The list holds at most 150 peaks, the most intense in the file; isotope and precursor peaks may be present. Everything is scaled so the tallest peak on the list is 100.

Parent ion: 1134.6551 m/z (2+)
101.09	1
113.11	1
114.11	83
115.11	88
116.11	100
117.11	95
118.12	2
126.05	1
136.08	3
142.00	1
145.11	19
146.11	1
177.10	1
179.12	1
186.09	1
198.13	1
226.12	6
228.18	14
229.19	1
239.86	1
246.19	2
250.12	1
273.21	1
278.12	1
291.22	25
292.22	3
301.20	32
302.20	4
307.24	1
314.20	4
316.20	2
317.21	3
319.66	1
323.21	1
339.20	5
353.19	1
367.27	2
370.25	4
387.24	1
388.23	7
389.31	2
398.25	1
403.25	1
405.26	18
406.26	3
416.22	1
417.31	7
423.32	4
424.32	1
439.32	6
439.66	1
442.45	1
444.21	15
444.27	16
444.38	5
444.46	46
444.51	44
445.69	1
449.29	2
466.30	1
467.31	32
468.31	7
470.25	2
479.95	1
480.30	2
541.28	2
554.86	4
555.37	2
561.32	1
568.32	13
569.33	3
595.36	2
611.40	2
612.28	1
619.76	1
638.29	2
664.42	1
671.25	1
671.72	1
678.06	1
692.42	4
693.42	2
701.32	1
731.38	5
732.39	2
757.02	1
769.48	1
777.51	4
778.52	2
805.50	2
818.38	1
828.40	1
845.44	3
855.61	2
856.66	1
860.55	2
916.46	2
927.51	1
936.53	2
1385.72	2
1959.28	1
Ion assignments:
291.22,y1+ +K(+144.10)
405.26,y2+ +N
568.32,y3+ +Y
731.38,y4+ +Y
845.44,y5+ +N
916.46,y6+ +A
1385.72,y10+
417.31,b1+ +(+144.10)-K(+144.10)
611.40,b3+ +PP
769.48,b10++
273.21,y1-H2O+
388.23,y2-NH3+
828.40,y5-NH3+
389.31,a1+
339.20,int(PQL)
467.31,int(PPK(+144.10))
470.25,int(PQLM)
541.28,int(PQLMA)
595.36,int(PK(+144.10)PQ)
692.42,int(PPK(+144.10)PQ)
805.50,int(PPK(+144.10)PQL)
136.08,imm Y
145.11,cleaved tag
114.11,tag reporter
115.11,tag reporter
116.11,tag reporter
117.11,tag reporter
118.12,tag reporter 13C
146.11,cleaved tag 13C
292.22,y1+ 13C
406.26,y2+ 13C
468.31,int(PPK(+144.10)) 13C
569.33,y3+ 13C
693.42,int(PPK(+144.10)PQ) 13C
732.39,y4+ 13C
Peptide candidates:
#1 (+144.10)-K(+144.10)PPK(+144.10)PQLMANYYNK(+144.10) (0.99)
Modifications: an iTRAQ 4-plex tag on the N-terminus, an iTRAQ 4-plex tag on K1, an iTRAQ 4-plex tag on K4 and an iTRAQ 4-plex tag on K14
Theoretical neutral mass: 2267.2947 Da
Error: +0.4 ppm
Backbone bonds with an ion: 9 of 13
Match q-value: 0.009
Species: Homo sapiens
Order not fixed by the main ion series: P5-M8

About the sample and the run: organism=Homo sapiens. Sample details: strain: HCT116; material: cells; health: colorectal cancer; itraq mix: metastatic clone (116, 117) vs non-metastatic parent clone (114, 115). Cleavage enzyme: trypsin. The mass spectrometer was LTQ Orbitrap Velos.